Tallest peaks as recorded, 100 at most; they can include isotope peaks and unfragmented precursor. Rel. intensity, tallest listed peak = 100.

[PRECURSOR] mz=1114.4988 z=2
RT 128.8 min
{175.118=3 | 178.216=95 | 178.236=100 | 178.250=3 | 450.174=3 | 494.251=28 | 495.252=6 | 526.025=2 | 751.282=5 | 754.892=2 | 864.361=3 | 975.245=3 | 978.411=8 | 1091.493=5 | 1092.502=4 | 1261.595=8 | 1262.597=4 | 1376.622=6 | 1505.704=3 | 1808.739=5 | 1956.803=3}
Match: SSVFGSSAEDGLLNIWDC[Carbamidomethyl]DR (prob. 0.90)
Elemental formula: C94H142N26O35S; Explained intensity: 16%; Backbone bonds with an ion: 8 of 19; Observed mass: 2226.983 Da; Order not fixed by the main ion series: S1-E9, G11-L12, W16-D17, C18-D19
Peaks accounted for: 175.118 -> y(1), 450.174 -> y(3), 751.282 -> y(5), 864.361 -> y(6), 978.411 -> y(7), 1091.493 -> y(8), 1092.502 -> y(8) M+1, 1261.595 -> y(10), 1262.597 -> y(10) M+1, 1376.622 -> y(11)

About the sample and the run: This sample is of Arabidopsis thaliana origin. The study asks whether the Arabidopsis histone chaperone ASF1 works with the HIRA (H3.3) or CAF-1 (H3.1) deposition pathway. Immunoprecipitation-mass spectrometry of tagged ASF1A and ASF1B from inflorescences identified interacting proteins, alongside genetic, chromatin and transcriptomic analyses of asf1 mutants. Sample conditions: strain: Col-0; method: IP-MS, 140 min gradient, Orbitrap. The digestion used trypsin. These are HCD spectra.